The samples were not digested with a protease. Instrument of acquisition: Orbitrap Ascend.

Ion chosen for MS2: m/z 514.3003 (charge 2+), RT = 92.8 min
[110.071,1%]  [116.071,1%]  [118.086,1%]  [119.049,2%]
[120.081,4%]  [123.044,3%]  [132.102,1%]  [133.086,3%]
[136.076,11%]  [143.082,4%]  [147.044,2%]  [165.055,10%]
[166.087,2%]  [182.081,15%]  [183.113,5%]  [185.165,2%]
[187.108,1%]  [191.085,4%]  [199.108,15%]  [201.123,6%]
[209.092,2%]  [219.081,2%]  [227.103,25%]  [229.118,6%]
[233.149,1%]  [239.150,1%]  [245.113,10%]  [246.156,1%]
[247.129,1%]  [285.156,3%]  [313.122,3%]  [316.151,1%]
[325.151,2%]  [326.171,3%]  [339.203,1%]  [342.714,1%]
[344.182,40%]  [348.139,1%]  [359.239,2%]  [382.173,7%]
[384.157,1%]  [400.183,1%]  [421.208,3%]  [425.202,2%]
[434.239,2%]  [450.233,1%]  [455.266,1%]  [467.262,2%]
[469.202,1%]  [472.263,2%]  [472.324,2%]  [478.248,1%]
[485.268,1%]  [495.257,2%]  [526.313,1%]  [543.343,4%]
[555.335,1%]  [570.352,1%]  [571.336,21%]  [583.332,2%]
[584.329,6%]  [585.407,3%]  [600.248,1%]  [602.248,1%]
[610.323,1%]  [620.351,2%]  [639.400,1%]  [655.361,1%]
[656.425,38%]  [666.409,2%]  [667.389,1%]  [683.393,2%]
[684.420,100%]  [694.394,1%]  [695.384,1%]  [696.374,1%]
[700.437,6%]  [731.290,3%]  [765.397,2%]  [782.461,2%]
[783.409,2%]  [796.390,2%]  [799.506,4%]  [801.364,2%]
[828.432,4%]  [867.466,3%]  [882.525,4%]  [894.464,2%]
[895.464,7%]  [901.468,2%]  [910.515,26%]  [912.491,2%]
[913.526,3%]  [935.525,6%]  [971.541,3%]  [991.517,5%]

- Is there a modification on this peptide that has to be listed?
  No, nothing to report.

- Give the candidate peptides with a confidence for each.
  #1 RPAFVIPEV - 98%

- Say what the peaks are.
  y1 = 118.086; imm F = 120.081; PE-CO internal = 199.108; PE-H2O internal = 209.092; PE internal = 227.103; y2-H2O = 229.118; y2 = 247.129; y3-H2O = 326.171; b6++ = 342.714; y3 = 344.182; b4 = 472.263; a5 = 543.343; b5 = 571.336; a6 = 656.425; b6-H2O = 666.409; b6-NH3 = 667.389; b6 = 684.420; a8 = 882.525; b8 = 910.515
Further peaks fit a co-eluting peptide: EVVDLLLAR, 2+, precursor 514.31. Ions: y2 = 246.156; y3 = 359.239; y4 = 472.324; y5 = 585.407; y6 = 700.437; b7 = 782.461; y7 = 799.506